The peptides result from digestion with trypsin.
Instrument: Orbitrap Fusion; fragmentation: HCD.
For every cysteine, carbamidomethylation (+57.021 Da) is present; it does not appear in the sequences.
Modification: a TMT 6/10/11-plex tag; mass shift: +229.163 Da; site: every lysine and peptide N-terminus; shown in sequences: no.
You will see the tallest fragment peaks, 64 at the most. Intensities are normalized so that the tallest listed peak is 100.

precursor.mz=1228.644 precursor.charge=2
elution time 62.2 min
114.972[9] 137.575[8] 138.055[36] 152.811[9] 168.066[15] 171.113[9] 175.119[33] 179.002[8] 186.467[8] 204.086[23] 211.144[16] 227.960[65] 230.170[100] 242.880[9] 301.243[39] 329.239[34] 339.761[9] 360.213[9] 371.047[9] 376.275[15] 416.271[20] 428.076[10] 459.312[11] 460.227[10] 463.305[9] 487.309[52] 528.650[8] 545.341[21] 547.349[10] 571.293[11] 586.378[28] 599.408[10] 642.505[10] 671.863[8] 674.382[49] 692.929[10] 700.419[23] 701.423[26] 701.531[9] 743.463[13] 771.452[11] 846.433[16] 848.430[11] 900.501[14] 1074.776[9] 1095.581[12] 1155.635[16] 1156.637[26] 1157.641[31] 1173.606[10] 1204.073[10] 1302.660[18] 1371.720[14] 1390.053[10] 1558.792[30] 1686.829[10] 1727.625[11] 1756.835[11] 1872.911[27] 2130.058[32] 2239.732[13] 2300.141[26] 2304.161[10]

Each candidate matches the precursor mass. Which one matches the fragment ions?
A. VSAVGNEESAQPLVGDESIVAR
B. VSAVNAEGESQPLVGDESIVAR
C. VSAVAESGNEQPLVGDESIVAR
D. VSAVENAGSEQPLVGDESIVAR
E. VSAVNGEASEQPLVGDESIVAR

B. Matched b and y ions stand at 10 for A, 13 for B, 10 for C, 11 for D and 11 for E.

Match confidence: very high
Marked peaks:
175.119  y1
230.170  cleaved tag
301.243  a1
329.239  b1
416.271  b2
459.312  a3
487.309  b3
545.341  y5
586.378  b4
674.382  y6
700.419  b5
743.463  a6
771.452  b6
846.433  y8
900.501  b7
1155.635  y11
1173.606  b10